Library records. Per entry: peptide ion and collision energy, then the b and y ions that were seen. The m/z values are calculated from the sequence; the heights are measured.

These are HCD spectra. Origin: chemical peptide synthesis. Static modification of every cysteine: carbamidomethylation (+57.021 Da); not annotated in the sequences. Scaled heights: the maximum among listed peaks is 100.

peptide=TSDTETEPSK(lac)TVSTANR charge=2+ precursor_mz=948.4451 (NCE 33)
  175.119 = 14 y1
  189.087 = 6 b2
  289.162 = 2 y2
  304.114 = 6 b3
  360.199 = 3 y3
  405.162 = 6 b4
  461.247 = 3 y4
  534.204 = 4 b5
  548.279 = 13 y5
  566.801 = 6 y10 2+
  635.252 = 2 b6
  647.347 = 7 y6
  748.395 = 13 y7
  1035.543 = 4 y9
  1132.596 = 100 y10
  1261.638 = 15 y11
  1362.686 = 17 y12
  1491.729 = 5 y13

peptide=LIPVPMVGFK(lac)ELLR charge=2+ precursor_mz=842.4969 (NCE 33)
  175.119 = 5 y1
  227.175 = 11 b2
  288.203 = 2 y2
  324.228 = 6 b3
  401.287 = 3 y3
  423.297 = 1 b4
  467.771 = 1 y7 2+
  517.306 = 3 y8 2+
  530.330 = 3 y4
  582.826 = 1 y9 2+
  631.352 = 36 y10 2+
  680.886 = 1 y11 2+
  730.446 = 6 y5
  785.955 = 1 y13 2+
  877.514 = 6 y6
  934.536 = 41 y7
  1033.604 = 34 y8
  1164.645 = 12 y9
  1261.697 = 100 y10
  1360.766 = 3 y11
  1457.818 = 26 y12

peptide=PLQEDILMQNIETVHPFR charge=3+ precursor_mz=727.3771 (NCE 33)
  175.119 = 26 y1
  211.144 = 23 b2
  278.653 = 10 y4 2+
  322.187 = 4 y2
  339.203 = 30 b3
  378.711 = 5 y6 2+
  419.240 = 95 y3
  443.233 = 5 y7 2+
  468.245 = 16 b4
  499.775 = 3 y8 2+
  556.299 = 49 y4
  556.796 = 3 y9 2+
  583.272 = 39 b5
  620.825 = 3 y10 2+
  655.367 = 19 y5
  686.346 = 6 y11 2+
  696.356 = 44 b6
  742.888 = 6 y12 2+
  756.415 = 54 y6
  809.440 = 40 b7
  885.458 = 100 y7
  940.481 = 13 b8
  985.494 = 3 y16 2+
  998.542 = 28 y8
  1068.539 = 9 b9
  1112.585 = 47 y9
  1182.582 = 9 b10
  1240.643 = 26 y10
  1295.666 = 2 b11
  1371.684 = 18 y11
  1484.768 = 10 y12

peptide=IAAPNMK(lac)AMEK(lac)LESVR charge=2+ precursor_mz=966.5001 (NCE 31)
  175.119 = 62 y1
  185.128 = 65 b2
  256.166 = 10 b3
  274.187 = 8 y2
  353.218 = 1 b4
  361.219 = 34 y3
  467.261 = 5 b5
  490.262 = 34 y4
  532.276 = 1 y8 2+
  565.273 = 2 b10 2+
  598.302 = 5 b6
  667.853 = 7 y10 2+
  733.373 = 12 y11 2+
  790.395 = 4 y12 2+
  798.418 = 3 b7
  803.462 = 35 y6
  829.910 = 2 b14 2+
  838.921 = 91 y13 2+
  869.455 = 2 b8
  874.440 = 20 y14 2+
  932.505 = 33 y7
  1063.545 = 47 y8
  1129.538 = 1 b10
  1134.582 = 100 y9
  1329.654 = 3 b11
  1334.698 = 38 y10
  1465.739 = 19 y11
  1571.781 = 1 b13
  1579.782 = 13 y12
  1676.835 = 11 y13
  1747.872 = 2 y14

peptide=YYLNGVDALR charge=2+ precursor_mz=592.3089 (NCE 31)
  175.119 = 100 y1
  288.203 = 11 y2
  327.134 = 23 b2
  359.240 = 20 y3
  372.704 = 6 y7 2+
  440.218 = 12 b3
  474.267 = 19 y4
  554.261 = 10 b4
  573.336 = 6 y5
  611.282 = 11 b5
  630.357 = 20 y6
  710.351 = 9 b6
  744.400 = 40 y7
  857.484 = 40 y8
  896.415 = 2 b8
  1020.547 = 14 y9

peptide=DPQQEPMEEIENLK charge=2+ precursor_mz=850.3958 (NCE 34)
  147.113 = 51 y1
  213.087 = 17 b2
  260.197 = 13 y2
  341.146 = 23 b3
  374.240 = 18 y3
  469.204 = 29 b4
  503.282 = 18 y4
  551.776 = 11 y9 2+
  598.247 = 30 b5
  616.366 = 15 y5
  745.409 = 14 y6
  874.452 = 10 y7
  1005.492 = 13 y8
  1102.545 = 100 y9
  1231.588 = 35 y10
  1326.552 = 13 b11
  1359.646 = 10 y11
  1553.679 = 21 b13

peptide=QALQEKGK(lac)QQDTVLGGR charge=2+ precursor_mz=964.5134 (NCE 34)
  175.119 = 8 y1
  200.103 = 46 b2
  313.187 = 9 b3
  423.227 = 20 y8 2+
  441.246 = 3 b4
  755.405 = 5 b7
  845.448 = 3 y8
  955.521 = 100 b8
  973.506 = 4 y9
  1083.579 = 32 b9
  1639.865 = 5 b14

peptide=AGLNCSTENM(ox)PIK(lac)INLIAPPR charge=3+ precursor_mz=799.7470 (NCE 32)
  129.066 = 4 b2
  175.119 = 31 y1
  242.150 = 12 b3
  272.172 = 14 y2
  356.193 = 16 b4
  369.224 = 100 y3
  440.262 = 88 y4
  447.282 = 4 y8 2+
  547.340 = 2 y9 2+
  553.346 = 64 y5
  652.408 = 9 y11 2+
  666.430 = 23 y6
  704.303 = 1 b7
  752.842 = 2 b13 2+
  780.473 = 73 y7
  847.469 = 1 y14 2+
  893.557 = 52 y8
  941.509 = 1 y16 2+
  1015.008 = 8 b18 2+
  1093.673 = 46 y9
  1206.757 = 3 y10
  1303.810 = 25 y11